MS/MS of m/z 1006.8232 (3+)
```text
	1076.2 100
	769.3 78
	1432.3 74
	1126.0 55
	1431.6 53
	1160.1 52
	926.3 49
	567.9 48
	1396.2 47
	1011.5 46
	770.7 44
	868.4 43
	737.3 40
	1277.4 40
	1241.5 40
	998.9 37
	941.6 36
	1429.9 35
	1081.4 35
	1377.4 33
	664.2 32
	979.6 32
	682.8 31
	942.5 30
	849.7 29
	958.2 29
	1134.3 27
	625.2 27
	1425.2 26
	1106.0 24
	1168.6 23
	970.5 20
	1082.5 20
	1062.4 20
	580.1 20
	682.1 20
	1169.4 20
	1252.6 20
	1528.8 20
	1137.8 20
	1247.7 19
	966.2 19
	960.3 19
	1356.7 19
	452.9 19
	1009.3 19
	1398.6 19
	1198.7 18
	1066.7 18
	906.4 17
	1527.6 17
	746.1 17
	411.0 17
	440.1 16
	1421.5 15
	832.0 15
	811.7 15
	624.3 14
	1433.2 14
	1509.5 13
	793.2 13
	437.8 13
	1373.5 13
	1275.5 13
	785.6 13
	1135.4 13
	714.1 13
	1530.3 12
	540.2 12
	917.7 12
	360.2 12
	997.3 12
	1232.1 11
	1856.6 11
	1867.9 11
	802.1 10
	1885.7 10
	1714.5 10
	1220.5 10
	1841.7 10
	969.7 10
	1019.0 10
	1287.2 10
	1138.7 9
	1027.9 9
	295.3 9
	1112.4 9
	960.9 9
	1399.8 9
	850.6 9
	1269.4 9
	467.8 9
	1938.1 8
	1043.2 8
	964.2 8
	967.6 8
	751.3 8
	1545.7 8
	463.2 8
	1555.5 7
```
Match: (+304.21)-YGVINDDSTEENGWHEVSGSSK(+304.21)
Posterior probability: 0.99
Alternatives: none close
Modifications: an iTRAQ 8-plex tag on the N-terminus and an iTRAQ 8-plex tag on K22; Elemental formula: C115[13C]14H196N34[15N]2O47; Share of listed intensity explained: 35%; Protein match: Ubiquitin carboxyl-terminal hydrolase 3 (UBP3, Q01477); Protein positions: 656-677; Protein's organism: Saccharomyces cerevisiae; Neutral mass: 3017.448 Da; Residues whose order the peaks leave open: Y1-G2, N5-D7, N12-G13, S18-G19, S20-K22
Fragment ions: 625.2 [y3+ +SSK(+304.21)], 769.3 [y5+ +SG], 868.4 [y6+ +V], 997.3 [y7+ +E], 567.9 [y8++ +H], 926.3 [y14++], 969.7 [y15++ +S], 1247.7 [y20++], 832.0 [y20+++], 624.3 [b3+ +(+304.21)-YGV], 737.3 [b4+ +I], 1081.4 [b7+ +NDD], 1269.4 [b9+ +ST], 1398.6 [b10+ +E], 1527.6 [b11+ +E], 849.7 [b13++ +NG], 1011.5 [b15++ +WH], 1076.2 [b16++ +E], 751.3 [y5-H2O+], 1160.1 [b18-H2O++], 1232.1 [b20-H2O++], 1241.5 [b20++ or a9+], 1082.5 [b7+ iso1], 1399.8 [b10+ iso1], 1528.8 [b11+ iso1]

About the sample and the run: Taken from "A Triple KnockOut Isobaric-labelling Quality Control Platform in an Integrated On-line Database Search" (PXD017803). Sample organism: Saccharomyces cerevisiae. Yeast digests labelled with TMTpro following the SL-TMT protocol; analysed on Orbitrap Fusion/Fusion Lumos by real-time search SPS-MS3 or high-resolution MS2. Digestion was done with trypsin. Method used for fragmentation: CID. Fragment tolerance: 0.5 m/z.